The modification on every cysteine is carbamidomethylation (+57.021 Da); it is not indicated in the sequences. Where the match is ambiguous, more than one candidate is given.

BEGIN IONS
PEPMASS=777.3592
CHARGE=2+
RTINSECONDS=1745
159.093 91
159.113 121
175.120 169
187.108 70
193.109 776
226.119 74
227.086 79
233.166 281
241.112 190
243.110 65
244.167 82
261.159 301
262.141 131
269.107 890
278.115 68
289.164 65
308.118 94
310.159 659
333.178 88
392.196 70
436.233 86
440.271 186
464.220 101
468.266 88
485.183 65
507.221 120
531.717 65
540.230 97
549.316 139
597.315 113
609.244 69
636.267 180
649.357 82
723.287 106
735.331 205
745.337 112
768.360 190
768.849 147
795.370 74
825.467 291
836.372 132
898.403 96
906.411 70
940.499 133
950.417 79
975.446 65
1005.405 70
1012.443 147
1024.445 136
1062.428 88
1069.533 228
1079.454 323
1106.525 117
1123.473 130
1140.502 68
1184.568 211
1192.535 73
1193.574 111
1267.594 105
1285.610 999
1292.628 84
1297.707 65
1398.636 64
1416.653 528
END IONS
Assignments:
175.120  y1 +R
289.164  y2 +N
436.233  y3 +F
549.316  y4 +L
825.467  y6 +YI
940.499  y7 +D
1069.533  y8 +E
1184.568  y9 +D
1285.610  y10 +T
1416.653  y11 +M
269.107  b2 +HM
485.183  b4 +TD
1005.405  b8
1267.594  y10-H2O
1398.636  y11-H2O
241.112  a2
768.360  precursor-H2O++
768.849  precursor-NH3++
First choice: HMTDEDYILFNR
Match confidence: 0.99
Modified residues: none
Elemental formula: C68H100N18O22S
Mass error: +3.7 ppm
Cleavages seen: 10 of 11
Neutral mass: 1552.704 Da
Order not fixed by the main ion series: Y7-I8
Likely also present: NNNEHNINEIQNYVEDMNK [z=3] - y2 261.159, y3 392.196, b5 609.244, y5 636.267, b6 723.287, b7 836.372, y7 898.403, b8 950.417, y8 1012.443, b9 1079.454, y9 1140.502, b10 1192.535

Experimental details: The sample: organism: Plasmodium falciparum; strain: NF54; extract: streptavidin pull-down of biotinylated proteins; method: nanoLC-MS/MS Orbitrap Exploris 480 DDA positive mode. For digestion, trypsin was used. Acquired with HCD fragmentation.